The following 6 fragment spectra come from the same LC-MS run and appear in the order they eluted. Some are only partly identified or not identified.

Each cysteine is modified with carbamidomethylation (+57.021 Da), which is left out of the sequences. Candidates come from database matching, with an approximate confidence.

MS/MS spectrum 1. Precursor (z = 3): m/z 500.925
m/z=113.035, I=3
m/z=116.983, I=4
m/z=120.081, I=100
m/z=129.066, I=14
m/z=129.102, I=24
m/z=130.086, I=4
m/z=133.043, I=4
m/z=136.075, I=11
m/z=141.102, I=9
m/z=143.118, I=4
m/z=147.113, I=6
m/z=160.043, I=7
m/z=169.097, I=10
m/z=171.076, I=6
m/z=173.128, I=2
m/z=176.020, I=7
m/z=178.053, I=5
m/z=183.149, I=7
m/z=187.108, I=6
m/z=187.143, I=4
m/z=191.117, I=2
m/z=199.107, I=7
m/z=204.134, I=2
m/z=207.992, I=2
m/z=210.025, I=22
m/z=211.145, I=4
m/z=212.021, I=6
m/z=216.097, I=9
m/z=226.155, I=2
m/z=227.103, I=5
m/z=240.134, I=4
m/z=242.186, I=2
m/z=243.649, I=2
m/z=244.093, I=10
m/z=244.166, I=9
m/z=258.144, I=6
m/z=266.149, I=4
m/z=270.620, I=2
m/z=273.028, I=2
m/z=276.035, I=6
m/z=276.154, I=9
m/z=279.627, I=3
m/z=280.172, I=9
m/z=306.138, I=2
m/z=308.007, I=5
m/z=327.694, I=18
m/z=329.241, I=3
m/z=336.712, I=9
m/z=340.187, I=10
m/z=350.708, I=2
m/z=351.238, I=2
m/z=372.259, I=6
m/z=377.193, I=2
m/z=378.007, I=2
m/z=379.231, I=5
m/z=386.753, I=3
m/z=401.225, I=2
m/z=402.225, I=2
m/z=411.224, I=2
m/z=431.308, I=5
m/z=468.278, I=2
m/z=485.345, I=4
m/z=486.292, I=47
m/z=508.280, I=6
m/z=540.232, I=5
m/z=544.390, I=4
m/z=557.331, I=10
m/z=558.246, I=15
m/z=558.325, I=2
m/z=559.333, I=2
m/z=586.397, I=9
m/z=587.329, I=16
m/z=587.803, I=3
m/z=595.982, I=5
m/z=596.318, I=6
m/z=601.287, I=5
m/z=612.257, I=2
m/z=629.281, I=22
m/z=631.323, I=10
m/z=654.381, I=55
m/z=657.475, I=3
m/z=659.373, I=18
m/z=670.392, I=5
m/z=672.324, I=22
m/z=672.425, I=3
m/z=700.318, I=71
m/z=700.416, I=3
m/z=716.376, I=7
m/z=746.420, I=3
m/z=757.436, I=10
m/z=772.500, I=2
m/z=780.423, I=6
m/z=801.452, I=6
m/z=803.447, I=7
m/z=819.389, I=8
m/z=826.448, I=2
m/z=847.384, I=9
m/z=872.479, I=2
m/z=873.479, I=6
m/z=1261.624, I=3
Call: CKVN[-17.0265]SGAFPAPIEK - 70%; or something unlisted - 30%
Marked peaks: y1 147.113, y2 276.154, y4 486.292, y4^2 243.649, y5 557.331, y6 654.381, y6^2 327.694, y7 801.452, y7^2 401.225, y8 872.479, b6 629.281, b7 700.318, b8 847.384, y1-H2O 129.102, y1-NH3 130.086, y2-H2O 258.144, y4-H2O 468.278, b6-H2O^2 306.138, a1 133.043, int GA 129.066, int PA-CO 141.102, int PA 169.097, int PI-CO 183.149, int PI 211.145, int SGA 216.097, int PAP 266.149, int PIE 340.187, int PAPI 379.231, int APIE 411.224, int PAPIE 508.280, Imm-F 120.081

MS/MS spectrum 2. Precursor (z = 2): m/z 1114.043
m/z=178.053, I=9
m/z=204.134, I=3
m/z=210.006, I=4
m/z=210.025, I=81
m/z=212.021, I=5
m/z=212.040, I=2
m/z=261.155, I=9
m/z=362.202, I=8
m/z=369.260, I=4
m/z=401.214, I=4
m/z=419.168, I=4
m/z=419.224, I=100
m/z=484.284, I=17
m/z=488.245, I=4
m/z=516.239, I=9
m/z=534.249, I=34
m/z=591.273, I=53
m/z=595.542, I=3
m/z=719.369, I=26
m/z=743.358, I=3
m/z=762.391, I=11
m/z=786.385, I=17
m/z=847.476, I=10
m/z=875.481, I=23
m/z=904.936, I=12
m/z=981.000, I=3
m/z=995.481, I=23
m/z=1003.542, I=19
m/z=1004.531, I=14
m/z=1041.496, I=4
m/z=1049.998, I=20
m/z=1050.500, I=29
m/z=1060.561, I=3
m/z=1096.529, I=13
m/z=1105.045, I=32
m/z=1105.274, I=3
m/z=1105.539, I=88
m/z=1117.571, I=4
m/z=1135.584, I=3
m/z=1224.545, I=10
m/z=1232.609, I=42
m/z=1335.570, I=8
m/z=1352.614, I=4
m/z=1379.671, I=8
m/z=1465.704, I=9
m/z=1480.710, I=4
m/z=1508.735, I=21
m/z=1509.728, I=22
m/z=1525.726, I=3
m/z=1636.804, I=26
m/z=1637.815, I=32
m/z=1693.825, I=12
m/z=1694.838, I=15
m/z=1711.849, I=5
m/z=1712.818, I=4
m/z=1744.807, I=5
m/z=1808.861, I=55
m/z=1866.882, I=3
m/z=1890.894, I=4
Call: VIRDFMIQGGDFEKGN[+0.9840]GTGGK - 99%
Marked peaks: y2 204.134, y3 261.155, y4 362.202, y5 419.224, y6 534.249, y7 591.273, y8 719.369, y10 995.481, y13 1224.545, y14 1352.614, y15 1465.704, b3 369.260, b4 484.284, b6 762.391, b7 875.481, b8 1003.542, b9 1060.561, b10 1117.571, b11 1232.609, b12 1379.671, b13 1508.735, b14 1636.804, b15 1693.825, b16 1808.861, b16^2 904.936, y5-H2O 401.214, y6-H2O 516.239, y14-NH3 1335.570, prec-H2O^2 1105.045, prec-NH3^2 1105.539, b13 13C 1509.728, b14 13C 1637.815, b15 13C 1694.838

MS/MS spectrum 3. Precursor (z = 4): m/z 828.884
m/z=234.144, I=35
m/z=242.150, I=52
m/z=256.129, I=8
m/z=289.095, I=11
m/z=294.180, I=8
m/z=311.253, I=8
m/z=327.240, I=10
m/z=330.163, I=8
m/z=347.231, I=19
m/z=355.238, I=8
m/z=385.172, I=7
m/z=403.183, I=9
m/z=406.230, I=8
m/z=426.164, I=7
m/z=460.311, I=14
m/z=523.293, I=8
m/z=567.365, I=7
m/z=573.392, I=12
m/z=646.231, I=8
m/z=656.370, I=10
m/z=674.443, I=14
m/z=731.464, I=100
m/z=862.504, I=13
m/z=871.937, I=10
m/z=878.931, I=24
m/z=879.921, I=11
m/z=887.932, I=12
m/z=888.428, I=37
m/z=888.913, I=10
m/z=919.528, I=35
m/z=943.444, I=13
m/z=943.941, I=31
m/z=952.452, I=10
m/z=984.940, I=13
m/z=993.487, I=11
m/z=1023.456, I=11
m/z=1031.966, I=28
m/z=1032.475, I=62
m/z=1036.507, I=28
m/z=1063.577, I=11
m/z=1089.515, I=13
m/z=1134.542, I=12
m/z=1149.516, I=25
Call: EAENSDCLQGFQVCHSLGGGTGSGMGTLLISK as its M+2 isotope - 75%; or EAENSDCLQ[+0.9840]GFQVCHSLGGGTGSGMGTLLISK as its M+1 isotope - 5%; or EAENSDCLQGFQ[+0.9840]VCHSLGGGTGSGMGTLLISK as its M+1 isotope - 5%; or something unlisted - 15%
Marked peaks, taking the likeliest candidate: y2 234.144, y3 347.231, y4 460.311, y5 573.392, y6 674.443, y7 731.464, y8 862.504, y9 919.528, y11 1063.577, b6 646.231, y11-H2O^2 523.293, b4-H2O 426.164

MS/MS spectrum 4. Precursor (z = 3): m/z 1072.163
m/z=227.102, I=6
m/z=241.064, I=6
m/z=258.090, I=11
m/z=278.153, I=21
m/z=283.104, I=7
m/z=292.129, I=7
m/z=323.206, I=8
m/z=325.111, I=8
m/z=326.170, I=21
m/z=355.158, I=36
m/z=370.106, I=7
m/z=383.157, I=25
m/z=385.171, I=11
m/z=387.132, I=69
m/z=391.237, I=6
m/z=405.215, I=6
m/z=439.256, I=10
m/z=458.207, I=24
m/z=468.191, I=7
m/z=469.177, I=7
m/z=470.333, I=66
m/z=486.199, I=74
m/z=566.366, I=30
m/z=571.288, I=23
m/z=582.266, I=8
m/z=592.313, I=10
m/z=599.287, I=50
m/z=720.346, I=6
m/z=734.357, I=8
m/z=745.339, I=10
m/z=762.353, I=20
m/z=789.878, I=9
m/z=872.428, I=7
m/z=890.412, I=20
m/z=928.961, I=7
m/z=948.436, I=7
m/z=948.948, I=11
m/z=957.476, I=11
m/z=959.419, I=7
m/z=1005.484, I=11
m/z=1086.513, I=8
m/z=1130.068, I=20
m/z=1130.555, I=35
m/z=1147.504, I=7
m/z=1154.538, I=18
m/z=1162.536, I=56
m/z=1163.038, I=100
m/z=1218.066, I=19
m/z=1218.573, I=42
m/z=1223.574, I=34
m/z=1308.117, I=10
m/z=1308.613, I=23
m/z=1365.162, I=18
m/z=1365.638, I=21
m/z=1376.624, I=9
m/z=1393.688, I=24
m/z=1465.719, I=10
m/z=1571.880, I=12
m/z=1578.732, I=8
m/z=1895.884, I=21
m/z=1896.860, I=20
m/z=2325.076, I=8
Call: CPEVLYQPSMIGMENAGIHETTYNSIMK as its M+1 isotope - 98%
Marked peaks: y2 278.153, y3 391.237, y5 592.313, y8 957.476, y9 1086.513, y10 1223.574, y12 1393.688, y14 1578.732, y14^2 789.878, y17 1895.884, y17^2 948.436, y21^2 1162.536, y23^2 1308.117, b2 258.090, b3 387.132, b4 486.199, b5 599.287, b6 762.353, b7 890.412, y22-NH3^2 1218.066, b4-H2O 468.191, a4 458.207, a5 571.288, a6 734.357, int PE 227.102, int YQ 292.129, int PEV 326.170, int LYQ 405.215, int PEVL 439.256, y21^2 13C 1163.038, y22-NH3^2 13C 1218.573, y23^2 13C 1308.613

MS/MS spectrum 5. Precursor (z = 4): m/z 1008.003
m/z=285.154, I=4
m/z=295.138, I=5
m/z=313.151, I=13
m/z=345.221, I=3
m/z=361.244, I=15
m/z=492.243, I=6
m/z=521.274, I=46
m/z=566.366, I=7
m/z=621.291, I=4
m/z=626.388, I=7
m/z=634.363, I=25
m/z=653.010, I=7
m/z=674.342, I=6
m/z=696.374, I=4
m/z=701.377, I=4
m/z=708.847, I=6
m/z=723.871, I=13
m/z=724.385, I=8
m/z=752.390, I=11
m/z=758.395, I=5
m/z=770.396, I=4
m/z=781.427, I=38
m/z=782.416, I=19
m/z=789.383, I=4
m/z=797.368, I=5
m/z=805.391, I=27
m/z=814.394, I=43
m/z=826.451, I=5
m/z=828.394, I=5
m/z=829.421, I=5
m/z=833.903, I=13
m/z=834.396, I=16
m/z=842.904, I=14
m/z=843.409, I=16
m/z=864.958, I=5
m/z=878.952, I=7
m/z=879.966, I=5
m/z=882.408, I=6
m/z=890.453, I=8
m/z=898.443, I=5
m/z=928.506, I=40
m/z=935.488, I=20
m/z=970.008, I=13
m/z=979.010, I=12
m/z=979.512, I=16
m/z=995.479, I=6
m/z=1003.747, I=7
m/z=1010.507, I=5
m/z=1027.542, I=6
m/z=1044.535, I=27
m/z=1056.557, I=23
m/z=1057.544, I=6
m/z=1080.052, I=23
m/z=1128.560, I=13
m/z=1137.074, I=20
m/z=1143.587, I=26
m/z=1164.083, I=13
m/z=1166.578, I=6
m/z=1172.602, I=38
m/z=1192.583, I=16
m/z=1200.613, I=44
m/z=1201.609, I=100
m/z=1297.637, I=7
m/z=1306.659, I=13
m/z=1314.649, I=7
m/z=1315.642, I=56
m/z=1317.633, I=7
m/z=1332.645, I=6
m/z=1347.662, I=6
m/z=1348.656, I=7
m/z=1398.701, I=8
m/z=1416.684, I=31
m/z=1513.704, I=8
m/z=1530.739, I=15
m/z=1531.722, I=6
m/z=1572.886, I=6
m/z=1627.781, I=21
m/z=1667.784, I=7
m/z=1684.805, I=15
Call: TFKDENFKLSHVGPGVLSMANAGPNTN[+0.9840]GSQFFICTIK as its M+1 isotope - 90%
Marked peaks: y3 361.244, y4 521.274, y5 634.363, y6 781.427, y7 928.506, y8 1056.557, y9 1143.587, y10 1200.613, y11 1315.642, y12 1416.684, y12^2 708.847, y13 1530.739, y14 1627.781, y14^2 814.394, y15 1684.805, y15^2 842.904, b4 492.243, b5 621.291, b7 882.408, b8 1010.507, b11 1347.662, b11^2 674.342, b12^2 723.871, b13^2 752.390, b15^2 829.421, b16^2 878.952, b17^2 935.488, b18^2 979.010, b18^3 653.010, b19^2 1044.535, b20^2 1080.052, b21^2 1137.074, b21^3 758.395, b22^2 1172.602, b25^2 1306.659, y11-H2O 1297.637, y13-NH3 1513.704, y14-H2O^2 805.391, y15-NH3 1667.784, y15-H2O^2 833.903, y15-NH3^2 834.396, y26-NH3^2 1332.645, b10-H2O 1192.583, b18-H2O^2 970.008, b21-NH3^2 1128.560, b22-NH3^2 1164.083, b26-NH3^2 1348.656, int PNT-H2O 295.138, int PNT 313.151, y15^2 13C 843.409, b18^2 13C 979.512, y10 13C 1201.609

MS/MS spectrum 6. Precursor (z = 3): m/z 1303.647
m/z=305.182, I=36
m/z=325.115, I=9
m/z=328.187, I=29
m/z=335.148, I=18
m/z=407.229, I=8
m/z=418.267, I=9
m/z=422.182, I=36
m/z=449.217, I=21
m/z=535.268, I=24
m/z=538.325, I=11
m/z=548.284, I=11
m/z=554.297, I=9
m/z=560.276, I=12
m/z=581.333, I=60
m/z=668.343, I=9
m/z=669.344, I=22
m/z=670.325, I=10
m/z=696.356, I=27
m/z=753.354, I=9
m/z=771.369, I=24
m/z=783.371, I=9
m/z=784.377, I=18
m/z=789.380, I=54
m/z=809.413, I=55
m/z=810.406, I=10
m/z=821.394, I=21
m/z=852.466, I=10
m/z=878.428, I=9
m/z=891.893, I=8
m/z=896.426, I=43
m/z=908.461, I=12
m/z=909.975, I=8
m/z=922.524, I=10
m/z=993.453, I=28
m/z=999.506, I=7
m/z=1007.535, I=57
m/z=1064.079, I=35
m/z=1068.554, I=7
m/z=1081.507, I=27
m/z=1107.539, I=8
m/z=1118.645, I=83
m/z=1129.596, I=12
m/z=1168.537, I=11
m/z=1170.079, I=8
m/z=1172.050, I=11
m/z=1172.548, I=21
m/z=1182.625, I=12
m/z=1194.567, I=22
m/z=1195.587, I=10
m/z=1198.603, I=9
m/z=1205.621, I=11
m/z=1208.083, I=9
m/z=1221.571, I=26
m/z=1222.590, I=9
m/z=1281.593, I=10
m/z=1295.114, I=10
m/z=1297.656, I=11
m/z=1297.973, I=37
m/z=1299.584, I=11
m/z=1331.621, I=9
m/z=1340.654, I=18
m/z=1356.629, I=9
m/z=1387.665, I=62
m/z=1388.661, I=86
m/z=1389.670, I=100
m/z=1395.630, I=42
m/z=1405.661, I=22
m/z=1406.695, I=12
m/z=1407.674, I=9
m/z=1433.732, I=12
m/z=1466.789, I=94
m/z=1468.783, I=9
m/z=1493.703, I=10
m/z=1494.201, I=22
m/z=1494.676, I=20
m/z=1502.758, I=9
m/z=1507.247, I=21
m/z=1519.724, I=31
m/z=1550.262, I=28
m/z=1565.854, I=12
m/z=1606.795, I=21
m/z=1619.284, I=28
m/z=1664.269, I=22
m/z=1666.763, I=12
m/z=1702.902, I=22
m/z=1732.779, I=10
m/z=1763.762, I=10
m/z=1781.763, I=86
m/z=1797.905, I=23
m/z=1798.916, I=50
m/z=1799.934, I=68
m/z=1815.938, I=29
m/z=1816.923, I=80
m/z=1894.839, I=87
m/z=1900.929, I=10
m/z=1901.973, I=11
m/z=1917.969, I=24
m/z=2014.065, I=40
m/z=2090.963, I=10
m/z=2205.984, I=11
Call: VLACDLHSGQSMGYFDIPVDHVYGQPVILDYLASK as its M+1 isotope - 99%
Marked peaks: y3 305.182, y4 418.267, y5 581.333, y6 696.356, y8 922.524, y10 1118.645, y13 1466.789, y14 1565.854, y15 1702.902, y18 2014.065, y18^2 1007.535, y19^2 1064.079, b7 809.413, b8 896.426, b10 1081.507, b11 1168.537, b12 1299.584, b13 1356.629, b15 1666.763, b16 1781.763, b17 1894.839, b19 2090.963, b20 2205.984, b21^2 1172.050, b22^2 1221.571, b24^2 1331.621, b25^2 1395.630, b27^2 1493.703, b28^2 1550.262, b29^2 1606.795, b30^2 1664.269, y16-H2O 1799.934, b8-H2O 878.428, b12-H2O 1281.593, b16-H2O 1763.762, prec-NH3^3 1297.656, int PVDH 449.217, int PVILD 538.325, int PVDHV 548.284, b21^2 13C 1172.548, b27^2 13C 1494.201

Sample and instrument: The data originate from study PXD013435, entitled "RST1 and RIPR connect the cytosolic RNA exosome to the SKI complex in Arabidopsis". Species of origin: Arabidopsis thaliana. Conditions of this sample: strain: Col-0; material: flower buds. Protein digestion was performed with trypsin. Source instrument: Q Exactive.